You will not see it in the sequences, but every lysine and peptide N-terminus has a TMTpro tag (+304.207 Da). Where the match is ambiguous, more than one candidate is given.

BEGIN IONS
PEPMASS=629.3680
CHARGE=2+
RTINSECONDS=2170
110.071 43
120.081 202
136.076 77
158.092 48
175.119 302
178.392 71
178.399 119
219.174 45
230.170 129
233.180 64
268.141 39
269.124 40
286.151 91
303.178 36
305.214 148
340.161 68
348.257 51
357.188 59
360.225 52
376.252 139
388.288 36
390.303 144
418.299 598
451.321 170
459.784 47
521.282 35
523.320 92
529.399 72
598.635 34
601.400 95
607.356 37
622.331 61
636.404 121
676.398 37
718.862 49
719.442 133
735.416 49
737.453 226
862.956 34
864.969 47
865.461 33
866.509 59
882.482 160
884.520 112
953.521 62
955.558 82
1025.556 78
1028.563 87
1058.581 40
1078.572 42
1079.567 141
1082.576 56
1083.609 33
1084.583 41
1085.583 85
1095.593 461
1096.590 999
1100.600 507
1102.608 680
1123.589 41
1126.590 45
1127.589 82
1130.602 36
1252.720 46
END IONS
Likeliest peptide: AFLTFAQR (99%)
Modifications: only the fixed ones | Formula: C53[13C]7H93N13[15N]2O14 | Backbone bonds with an ion: 7 of 7 | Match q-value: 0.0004 | Protein match: Essential nuclear protein 1 (ENP1, P38333) | Protein positions: 420-427 | Stretches of unproven order: none
Fragment assignments: [(175.119, "y1"), (303.178, "y2"), (521.282, "y4"), (622.331, "y5"), (735.416, "y6"), (882.482, "y7"), (376.252, "b1"), (523.320, "b2"), (636.404, "b3"), (737.453, "b4"), (884.520, "b5"), (955.558, "b6"), (1083.609, "b7"), (158.092, "y1-NH3"), (286.151, "y2-NH3"), (357.188, "y3-NH3"), (865.461, "y7-NH3"), (719.442, "b4-H2O"), (866.509, "b5-H2O"), (348.257, "a1"), (120.081, "F immonium"), (305.214, "cleaved tag")]

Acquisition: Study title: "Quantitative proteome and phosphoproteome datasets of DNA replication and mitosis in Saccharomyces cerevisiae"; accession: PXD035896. Taxon: Saccharomyces cerevisiae. Proteins were digested with trypsin. These are HCD spectra.